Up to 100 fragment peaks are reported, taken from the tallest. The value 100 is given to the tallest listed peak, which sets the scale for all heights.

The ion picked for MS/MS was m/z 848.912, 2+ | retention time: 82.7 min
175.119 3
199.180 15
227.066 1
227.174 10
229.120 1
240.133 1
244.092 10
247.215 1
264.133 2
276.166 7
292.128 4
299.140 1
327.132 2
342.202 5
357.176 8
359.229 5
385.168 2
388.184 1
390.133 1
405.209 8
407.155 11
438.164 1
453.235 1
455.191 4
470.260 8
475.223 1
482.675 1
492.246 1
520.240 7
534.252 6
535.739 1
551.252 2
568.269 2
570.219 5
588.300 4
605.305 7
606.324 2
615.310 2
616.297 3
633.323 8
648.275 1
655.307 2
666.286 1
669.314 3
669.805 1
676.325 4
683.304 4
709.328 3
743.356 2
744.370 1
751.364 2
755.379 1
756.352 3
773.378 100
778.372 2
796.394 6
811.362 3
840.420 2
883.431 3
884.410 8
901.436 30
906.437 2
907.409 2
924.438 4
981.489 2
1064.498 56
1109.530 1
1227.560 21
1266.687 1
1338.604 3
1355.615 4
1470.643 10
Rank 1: ILDQYYQPAAEETR, probability 0.99
PTMs: none; Chemical formula: C75H113N19O26; Intensity explained: 85%; Cleavages seen: 11 of 13; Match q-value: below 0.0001; Protein match: V-type ATP synthase beta chain (atpB, A0A3E2V3E9); Location: 450-463; Organism: Enterocloster citroniae; Observed mass: 1695.809 Da
Peaks accounted for:
175.119	y1
199.180	a2
227.174	b2
229.120	internal LD
240.133	internal PAA
244.092	internal DQ
264.133	internal QY-CO
276.166	y2
292.128	internal QY
299.140	internal YY-CO
327.132	internal YY
342.202	b3
357.176	internal LDQ
388.184	y3-NH3
405.209	y3
407.155	internal DQY
453.235	b4-NH3
455.191	internal QYY
470.260	b4
520.240	internal LDQY
534.252	y4
570.219	internal DQYY
615.310	b5-H2O
616.297	b5-NH3
633.323	b5
669.314	y11-H2O++
669.805	y11-NH3++
676.325	y6
756.352	y7-NH3
773.378	y7
778.372	b6-H2O
883.431	y8-H2O
884.410	y8-NH3
901.436	y8
906.437	b7-H2O
924.438	b7
1064.498	y9
1227.560	y10
1338.604	y11-NH3
1355.615	y11
1470.643	y12

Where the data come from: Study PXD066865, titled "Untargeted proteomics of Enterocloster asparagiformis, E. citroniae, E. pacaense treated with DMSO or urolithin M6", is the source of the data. Sample details: material: cell lysate; treatment: vehicle (DMSO); time: 4 h. Proteins were proteolysed with trypsin. Instrument | Orbitrap Fusion.